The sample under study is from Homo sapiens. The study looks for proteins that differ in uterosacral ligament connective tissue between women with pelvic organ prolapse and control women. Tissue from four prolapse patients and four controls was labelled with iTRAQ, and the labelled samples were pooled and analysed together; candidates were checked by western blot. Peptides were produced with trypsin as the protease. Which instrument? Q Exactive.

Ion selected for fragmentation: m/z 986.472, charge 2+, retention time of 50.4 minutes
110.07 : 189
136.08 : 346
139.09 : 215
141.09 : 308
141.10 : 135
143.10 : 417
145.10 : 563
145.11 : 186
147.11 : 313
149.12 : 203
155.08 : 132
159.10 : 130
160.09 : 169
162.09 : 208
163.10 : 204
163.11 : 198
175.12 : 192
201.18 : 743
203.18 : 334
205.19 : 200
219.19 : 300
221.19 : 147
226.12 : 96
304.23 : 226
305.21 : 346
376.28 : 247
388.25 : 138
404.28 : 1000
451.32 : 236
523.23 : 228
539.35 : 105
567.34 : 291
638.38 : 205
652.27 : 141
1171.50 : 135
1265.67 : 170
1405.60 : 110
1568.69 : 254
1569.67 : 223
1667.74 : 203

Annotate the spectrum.
y1 (175.12), y4 (523.23), y5 (652.27), y9 (1171.50), y11 (1405.60), y12 (1568.69), b1 (404.28), b2 (567.34), b3 (638.38), a1 (376.28), a2 (539.35), immonium Y (136.08)

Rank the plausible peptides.
#1 (+304.21)-VYAYYNLEESC(+57.02)TR, almost certain, 99%

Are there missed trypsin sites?
No.

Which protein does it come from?
Complement C3 (C3, P01024), residues 1479 to 1491.